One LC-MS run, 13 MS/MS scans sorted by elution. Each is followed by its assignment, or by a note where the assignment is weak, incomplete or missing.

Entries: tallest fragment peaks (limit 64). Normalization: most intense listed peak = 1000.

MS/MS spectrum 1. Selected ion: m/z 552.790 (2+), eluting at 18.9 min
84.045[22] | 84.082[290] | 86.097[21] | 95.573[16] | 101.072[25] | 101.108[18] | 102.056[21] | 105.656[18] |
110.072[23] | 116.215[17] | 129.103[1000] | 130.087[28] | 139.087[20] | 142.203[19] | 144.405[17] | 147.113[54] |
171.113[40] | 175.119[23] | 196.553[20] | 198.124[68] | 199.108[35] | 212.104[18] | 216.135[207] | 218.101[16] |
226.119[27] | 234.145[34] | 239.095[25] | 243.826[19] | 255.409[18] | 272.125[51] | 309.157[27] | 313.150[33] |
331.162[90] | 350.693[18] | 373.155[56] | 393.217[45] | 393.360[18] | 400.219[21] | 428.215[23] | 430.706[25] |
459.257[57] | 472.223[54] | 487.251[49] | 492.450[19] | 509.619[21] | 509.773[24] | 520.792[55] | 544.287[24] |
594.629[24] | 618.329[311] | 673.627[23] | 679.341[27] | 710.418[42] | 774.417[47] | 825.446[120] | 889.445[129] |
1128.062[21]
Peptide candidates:
  SKDGVPQM[Oxidation]VK, very high
Modified residues: oxidation on M8
Theoretical neutral mass: 1103.5645 Da
Measured neutral mass: 1103.565 Da
Order not shown by the fragments: S1-K2, G4-V5, P6-Q7, M8-V9
Peak assignments:
147.113  y1
393.217  y3
618.329  y5
774.417  y7
889.445  y8
216.135  b2
331.162  b3
487.251  b5
129.103  y1-H2O
130.087  y1-NH3
350.693  y6-NH3^2
710.418  y7-CH4SO
825.446  y8-CH4SO
198.124  b2-H2O
199.108  b2-NH3
313.150  b3-H2O
459.257  a5
520.792  precursor-CH4SO^2
272.125  internal DGV
373.155  internal PQM[Oxidation]
400.219  internal KDGV
472.223  internal VPQM[Oxidation]
84.045  Q-NH3 immonium
84.082  K-NH3 immonium
101.072  Q immonium
101.108  K immonium

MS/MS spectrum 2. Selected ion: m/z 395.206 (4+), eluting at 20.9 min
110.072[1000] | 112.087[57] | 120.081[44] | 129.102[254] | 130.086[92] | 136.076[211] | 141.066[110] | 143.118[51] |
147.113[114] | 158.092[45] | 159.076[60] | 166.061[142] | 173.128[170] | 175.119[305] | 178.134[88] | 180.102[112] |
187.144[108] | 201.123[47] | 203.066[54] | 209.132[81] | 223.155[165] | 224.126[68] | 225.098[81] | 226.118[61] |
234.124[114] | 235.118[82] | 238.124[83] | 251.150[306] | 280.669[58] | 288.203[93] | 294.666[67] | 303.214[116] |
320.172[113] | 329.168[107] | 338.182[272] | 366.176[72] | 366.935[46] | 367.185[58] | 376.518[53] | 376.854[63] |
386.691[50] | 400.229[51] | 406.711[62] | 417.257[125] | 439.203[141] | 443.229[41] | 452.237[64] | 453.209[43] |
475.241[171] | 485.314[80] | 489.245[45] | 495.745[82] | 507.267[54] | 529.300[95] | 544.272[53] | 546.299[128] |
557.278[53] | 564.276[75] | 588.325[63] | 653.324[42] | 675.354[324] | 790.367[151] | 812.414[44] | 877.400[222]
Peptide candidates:
  LHSIHLSDEENKR, very high
Modified residues: none
Theoretical neutral mass: 1576.7958 Da
Measured neutral mass: 1576.795 Da
Order not shown by the fragments: none
Peak assignments:
175.119  y1
303.214  y2
417.257  y3
209.132  y3^2
546.299  y4
790.367  y6
877.400  y7
439.203  y7^2
495.745  y8^2
564.276  y9^2
376.518  y9^3
366.935  y12^4
251.150  b2
338.182  b3
588.325  b5
294.666  b5^2
452.237  b8^2
158.092  y1-NH3
400.229  y3-NH3
329.168  y5-H2O^2
320.172  b3-H2O
223.155  a2
173.128  internal SI-CO
201.123  internal SI
203.066  internal SD
225.098  internal HS
453.209  internal HLSD
475.241  internal HSIH
110.072  H immonium
112.087  R-NH3 immonium
367.185  y12^4 iso1
376.854  y9^3 iso1

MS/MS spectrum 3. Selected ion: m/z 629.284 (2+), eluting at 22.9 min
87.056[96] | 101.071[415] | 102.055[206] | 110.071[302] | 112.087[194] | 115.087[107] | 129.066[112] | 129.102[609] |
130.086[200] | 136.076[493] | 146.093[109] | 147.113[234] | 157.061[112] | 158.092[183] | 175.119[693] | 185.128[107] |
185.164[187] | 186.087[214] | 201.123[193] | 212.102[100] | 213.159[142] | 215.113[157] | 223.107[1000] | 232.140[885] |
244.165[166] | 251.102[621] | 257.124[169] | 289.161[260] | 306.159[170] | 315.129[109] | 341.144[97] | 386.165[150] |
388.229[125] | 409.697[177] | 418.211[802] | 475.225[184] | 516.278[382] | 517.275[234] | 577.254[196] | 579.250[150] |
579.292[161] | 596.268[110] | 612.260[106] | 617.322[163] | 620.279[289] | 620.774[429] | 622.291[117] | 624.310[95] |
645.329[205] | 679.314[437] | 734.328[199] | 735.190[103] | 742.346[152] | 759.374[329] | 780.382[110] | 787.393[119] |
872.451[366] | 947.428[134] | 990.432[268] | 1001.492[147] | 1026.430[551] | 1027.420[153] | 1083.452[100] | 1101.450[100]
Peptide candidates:
  SYGDRGFGGEGR, very high
Modified residues: none
Theoretical neutral mass: 1256.5534 Da
Measured neutral mass: 1256.553 Da
Order not shown by the fragments: S1-Y2, G3-R5, G8-E10
Peak assignments:
175.119  y1
232.140  y2
475.225  y5
622.291  y6
679.314  y7
251.102  b2
579.250  b5
1026.430  b10
1083.452  b11
158.092  y1-NH3
215.113  y2-NH3
409.697  y8-NH3^2
990.432  y10-NH3
577.254  y11-NH3^2
223.107  a2
620.279  precursor-H2O^2
620.774  precursor-NH3^2
102.055  E immonium
112.087  R-NH3 immonium
136.076  Y immonium
Likely interfering peptide: AGQELNQEVNR/2 at m/z 629.31, with b2 129.066, b3 257.124, y2 289.161, b4 386.165, y3 388.229, y4 517.275, y5 645.329, y6 759.374, y7 872.451

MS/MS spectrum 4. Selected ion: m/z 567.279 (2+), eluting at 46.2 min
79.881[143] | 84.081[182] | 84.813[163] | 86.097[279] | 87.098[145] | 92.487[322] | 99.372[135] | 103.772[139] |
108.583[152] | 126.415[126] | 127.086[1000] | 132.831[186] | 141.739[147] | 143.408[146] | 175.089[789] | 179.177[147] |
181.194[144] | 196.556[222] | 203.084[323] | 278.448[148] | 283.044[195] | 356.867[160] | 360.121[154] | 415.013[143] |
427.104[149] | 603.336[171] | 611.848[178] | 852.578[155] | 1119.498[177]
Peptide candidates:
  AMEAQDDLIK, low
Measured neutral mass: 1132.543 Da
Peak assignments:
603.336  y5
203.084  b2
175.089  a2
84.081  K-NH3 immonium
86.097  L/I immonium

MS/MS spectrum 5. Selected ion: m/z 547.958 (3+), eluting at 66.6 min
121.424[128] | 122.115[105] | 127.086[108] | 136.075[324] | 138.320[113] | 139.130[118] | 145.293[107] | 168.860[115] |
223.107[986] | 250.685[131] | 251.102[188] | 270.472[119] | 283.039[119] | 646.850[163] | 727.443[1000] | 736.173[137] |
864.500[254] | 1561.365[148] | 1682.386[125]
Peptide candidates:
  SYVEEGLHPQTIIR, high
Modified residues: none
Theoretical neutral mass: 1640.8522 Da
Measured neutral mass: 1640.852 Da
Order not shown by the fragments: S1-Y2, E4-L7, P9-R14
Peak assignments:
727.443  y6
864.500  y7
646.850  y11^2
251.102  b2
223.107  a2
136.075  Y immonium

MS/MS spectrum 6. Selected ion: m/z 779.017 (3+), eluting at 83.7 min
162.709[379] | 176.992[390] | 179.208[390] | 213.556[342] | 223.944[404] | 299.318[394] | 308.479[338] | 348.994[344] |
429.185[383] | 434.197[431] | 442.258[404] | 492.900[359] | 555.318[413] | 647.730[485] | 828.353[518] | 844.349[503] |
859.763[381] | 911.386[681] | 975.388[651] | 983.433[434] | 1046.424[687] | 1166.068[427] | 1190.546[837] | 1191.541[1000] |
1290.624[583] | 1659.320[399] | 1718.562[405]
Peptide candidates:
  YVIHEFEGTGGVAMGM[Oxidation]YNTDK, low
  YVIHEFEGTGGVAM[Oxidation]GMYNTDK, very low
Measured neutral mass: 2334.029 Da
Peak assignments for the leading candidate:
844.349  y7
975.388  y8
1046.424  y9
1190.546  b11
1191.541  b11 iso1

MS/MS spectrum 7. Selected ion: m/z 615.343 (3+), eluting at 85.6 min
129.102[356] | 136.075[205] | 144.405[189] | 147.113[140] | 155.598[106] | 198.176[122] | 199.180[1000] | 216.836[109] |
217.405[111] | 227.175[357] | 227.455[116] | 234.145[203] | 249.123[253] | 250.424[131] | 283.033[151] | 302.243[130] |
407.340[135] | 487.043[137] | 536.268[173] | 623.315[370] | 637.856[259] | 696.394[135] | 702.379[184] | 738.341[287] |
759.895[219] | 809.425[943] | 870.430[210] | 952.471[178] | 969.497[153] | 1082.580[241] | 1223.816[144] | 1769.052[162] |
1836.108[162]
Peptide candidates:
  IIVDELRQEVISTNSK, high
Modified residues: none
Theoretical neutral mass: 1843.0051 Da
Measured neutral mass: 1843.007 Da
Order not shown by the fragments: L6-I11, S12-N14
Peak assignments:
147.113  y1
234.145  y2
536.268  y5
637.856  y11^2
702.379  y12^2
759.895  y13^2
809.425  y14^2
227.175  b2
129.102  y1-H2O
199.180  a2

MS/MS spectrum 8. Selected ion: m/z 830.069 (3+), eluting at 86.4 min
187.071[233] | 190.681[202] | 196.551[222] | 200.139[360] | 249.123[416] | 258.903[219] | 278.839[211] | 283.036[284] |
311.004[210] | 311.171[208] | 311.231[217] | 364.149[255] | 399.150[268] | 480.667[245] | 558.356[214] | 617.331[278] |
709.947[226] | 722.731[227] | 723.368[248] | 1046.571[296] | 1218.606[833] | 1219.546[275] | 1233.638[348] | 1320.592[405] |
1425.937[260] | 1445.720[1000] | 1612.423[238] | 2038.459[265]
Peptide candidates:
  EFSVTGSTYAPDGEVFQDSKPVK, low
Measured neutral mass: 2487.185 Da
Peak assignments:
558.356  y5
1233.638  y11
617.331  y11^2
1445.720  y13
723.368  y13^2
364.149  b3
249.123  a2
399.150  internal PDGE

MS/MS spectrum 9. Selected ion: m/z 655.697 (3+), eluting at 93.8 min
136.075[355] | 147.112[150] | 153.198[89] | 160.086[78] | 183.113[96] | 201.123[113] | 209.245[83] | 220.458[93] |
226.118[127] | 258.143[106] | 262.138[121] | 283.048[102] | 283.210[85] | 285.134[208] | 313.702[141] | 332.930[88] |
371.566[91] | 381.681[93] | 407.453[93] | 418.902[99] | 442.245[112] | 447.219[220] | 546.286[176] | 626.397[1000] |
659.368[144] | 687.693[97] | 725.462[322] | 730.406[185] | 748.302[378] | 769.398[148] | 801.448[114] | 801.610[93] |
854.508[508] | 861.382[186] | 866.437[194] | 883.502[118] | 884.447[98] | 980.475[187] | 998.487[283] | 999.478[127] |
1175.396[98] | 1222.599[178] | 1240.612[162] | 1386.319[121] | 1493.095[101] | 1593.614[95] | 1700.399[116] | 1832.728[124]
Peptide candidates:
  EATIRPTDNIEVPQLIR, high
Modified residues: none
Theoretical neutral mass: 1964.0691 Da
Measured neutral mass: 1964.069 Da
Order not shown by the fragments: E1-D8, P13-R17
Peak assignments:
626.397  y5
313.702  y5^2
725.462  y6
854.508  y7
884.447  b8
998.487  b9
1240.612  b11
866.437  b8-H2O
980.475  b9-H2O
1222.599  b11-H2O

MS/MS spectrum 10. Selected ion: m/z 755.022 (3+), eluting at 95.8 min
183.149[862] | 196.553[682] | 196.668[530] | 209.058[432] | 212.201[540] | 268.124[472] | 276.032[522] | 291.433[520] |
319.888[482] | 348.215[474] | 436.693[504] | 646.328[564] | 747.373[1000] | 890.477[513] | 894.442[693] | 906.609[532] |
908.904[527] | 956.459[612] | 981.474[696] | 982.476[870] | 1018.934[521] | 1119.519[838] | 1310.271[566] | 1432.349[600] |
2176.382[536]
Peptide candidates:
  RGWSLSPDGYYSFTSQQQR, high
Modified residues: none
Theoretical neutral mass: 2262.0454 Da
Measured neutral mass: 2262.044 Da
Order not shown by the fragments: R1-G9, S15-R19
Peak assignments:
646.328  y5
747.373  y6
894.442  y7
981.474  y8
956.459  b9
1119.519  b10

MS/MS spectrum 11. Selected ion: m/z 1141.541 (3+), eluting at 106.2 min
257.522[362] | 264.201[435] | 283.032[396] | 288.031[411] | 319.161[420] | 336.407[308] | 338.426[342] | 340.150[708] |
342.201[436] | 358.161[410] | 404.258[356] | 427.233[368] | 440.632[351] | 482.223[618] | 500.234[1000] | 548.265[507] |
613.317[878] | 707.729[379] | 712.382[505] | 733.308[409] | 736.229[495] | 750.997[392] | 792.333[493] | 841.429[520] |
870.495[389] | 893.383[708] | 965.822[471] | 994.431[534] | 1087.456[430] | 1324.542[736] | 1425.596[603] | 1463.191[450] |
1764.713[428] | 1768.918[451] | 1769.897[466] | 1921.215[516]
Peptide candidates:
  EVEAAIVELKPETMLDTQTDTNTTEDQTDGK, high
Modified residues: none
Theoretical neutral mass: 3421.5930 Da
Measured neutral mass: 3421.601 Da
Order not shown by the fragments: E1-E3, L9-Q18, D20-N22, E25-D26, Q27-T28, D29-K31
Peak assignments:
319.161  y3
548.265  y5
792.333  y7
893.383  y8
994.431  y9
1324.542  y12
1425.596  y13
358.161  b3
500.234  b5
613.317  b6
712.382  b7
841.429  b8
340.150  b3-H2O
482.223  b5-H2O
342.201  internal IVE

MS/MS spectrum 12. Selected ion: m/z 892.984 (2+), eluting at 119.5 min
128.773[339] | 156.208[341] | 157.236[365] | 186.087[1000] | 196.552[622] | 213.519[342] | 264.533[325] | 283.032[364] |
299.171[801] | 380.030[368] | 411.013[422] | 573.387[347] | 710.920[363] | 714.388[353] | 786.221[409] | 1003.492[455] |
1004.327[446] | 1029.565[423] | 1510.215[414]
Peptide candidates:
  ANIVNLMLSSPEQIQK, low
Measured neutral mass: 1783.953 Da
Peak assignments:
1029.565  y9
186.087  b2
299.171  b3

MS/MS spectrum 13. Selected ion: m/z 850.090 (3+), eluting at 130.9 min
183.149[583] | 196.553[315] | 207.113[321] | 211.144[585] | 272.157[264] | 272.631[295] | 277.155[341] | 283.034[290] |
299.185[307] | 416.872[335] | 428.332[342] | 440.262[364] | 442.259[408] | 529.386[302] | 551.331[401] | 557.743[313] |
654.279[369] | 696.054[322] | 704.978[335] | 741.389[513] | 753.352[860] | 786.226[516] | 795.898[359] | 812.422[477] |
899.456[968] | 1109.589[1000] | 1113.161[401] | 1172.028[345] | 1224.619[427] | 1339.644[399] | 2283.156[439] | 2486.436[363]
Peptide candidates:
  AAYSQADIYLLDDPLSAVDSHVGK, high
Modified residues: none
Theoretical neutral mass: 2547.2493 Da
Measured neutral mass: 2547.248 Da
Order not shown by the fragments: A1-L11, P14-L15, V18-S20, H21-K24
Peak assignments:
440.262  y4
741.389  y7
812.422  y8
899.456  y9
1109.589  y11
1224.619  y12
1339.644  y13

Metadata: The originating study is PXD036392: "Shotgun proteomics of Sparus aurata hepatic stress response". organism=Sparus aurata. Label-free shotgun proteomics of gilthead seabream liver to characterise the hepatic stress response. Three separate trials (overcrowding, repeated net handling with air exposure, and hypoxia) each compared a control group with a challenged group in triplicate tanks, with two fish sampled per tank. Conditions of this sample: material: liver; trial: overcrowding; time: 54 days. The protease here was trypsin. Mass spectrometer used: Q Exactive.